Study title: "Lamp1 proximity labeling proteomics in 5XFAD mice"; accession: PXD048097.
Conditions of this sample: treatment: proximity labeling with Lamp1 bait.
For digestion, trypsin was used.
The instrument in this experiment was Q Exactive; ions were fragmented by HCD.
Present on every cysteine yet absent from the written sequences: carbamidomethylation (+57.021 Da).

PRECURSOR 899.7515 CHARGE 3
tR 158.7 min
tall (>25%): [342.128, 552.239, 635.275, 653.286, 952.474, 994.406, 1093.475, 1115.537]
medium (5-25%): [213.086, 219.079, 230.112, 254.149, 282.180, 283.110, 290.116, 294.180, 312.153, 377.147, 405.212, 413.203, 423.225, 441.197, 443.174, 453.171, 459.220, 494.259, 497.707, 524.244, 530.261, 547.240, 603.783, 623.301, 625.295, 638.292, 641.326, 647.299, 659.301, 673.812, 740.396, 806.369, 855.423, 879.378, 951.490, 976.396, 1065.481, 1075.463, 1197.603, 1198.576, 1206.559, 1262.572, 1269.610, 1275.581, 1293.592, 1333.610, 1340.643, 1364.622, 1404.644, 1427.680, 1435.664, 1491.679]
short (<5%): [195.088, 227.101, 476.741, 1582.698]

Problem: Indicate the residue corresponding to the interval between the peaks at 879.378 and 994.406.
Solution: A gap of 115.028 fits aspartate (D), residue mass 115.027.

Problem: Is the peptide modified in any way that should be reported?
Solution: Yes. What should be reported: oxidation on M15 and deamidation on Q22.

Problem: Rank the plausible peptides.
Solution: HGEEVTPEDVLSAAM(ox)YPDVFAQ(deam)FK (confidence 0.99)

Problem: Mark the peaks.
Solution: 294.180 -> y2, 423.225 -> y3, 494.259 -> y4, 641.326 -> y5, 740.396 -> y6, 855.423 -> y7, 952.474 -> y8, 476.741 -> y8 2+, 1115.537 -> y9, 1262.572 -> y10, 1333.610 -> y11, 1404.644 -> y12, 1491.679 -> y13, 195.088 -> b2, 453.171 -> b4, 552.239 -> b5, 653.286 -> b6, 879.378 -> b8, 994.406 -> b9, 497.707 -> b9 2+, 1093.475 -> b10, 547.240 -> b10 2+, 1206.559 -> b11, 603.783 -> b11 2+, 1293.592 -> b12, 647.299 -> b12 2+, 1364.622 -> b13, 1435.664 -> b14, 1582.698 -> b15, 405.212 -> y3-H2O, 1198.576 -> y10-CH4SO, 1269.610 -> y11-CH4SO, 1340.643 -> y12-CH4SO, 1427.680 -> y13-CH4SO, 635.275 -> b6-H2O, 976.396 -> b9-H2O, 1075.463 -> b10-H2O, 1275.581 -> b12-H2O, 638.292 -> b12-H2O 2+, 673.812 -> b13-H2O 2+, 524.244 -> a5, 625.295 -> a6, 1065.481 -> a10, 213.086 -> PD internal, 219.079 -> AM(ox) internal, 227.101 -> PE internal, 230.112 -> SAA internal, 290.116 -> AAM(ox) internal, 312.153 -> PDV internal, 342.128 -> PED internal, 377.147 -> SAAM(ox) internal, 441.197 -> PEDV internal, 443.174 -> TPED internal, 459.220 -> PDVF internal, 530.261 -> PDVFA internal, 659.301 -> PDVFAQ(deam) internal

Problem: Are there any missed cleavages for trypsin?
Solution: None were missed.

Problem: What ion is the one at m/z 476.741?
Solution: The peak at m/z 476.741 belongs to y8 2+, i.e. the last 8 residues (PDVFAQFK), charge 2+.

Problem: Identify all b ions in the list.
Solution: b2, b4, b5, b6, b8, b9, b10, b11, b12, b13, b14 and b15.

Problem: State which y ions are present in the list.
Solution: y2, y3, y4, y5, y6, y7, y8, y9, y10, y11, y12 and y13.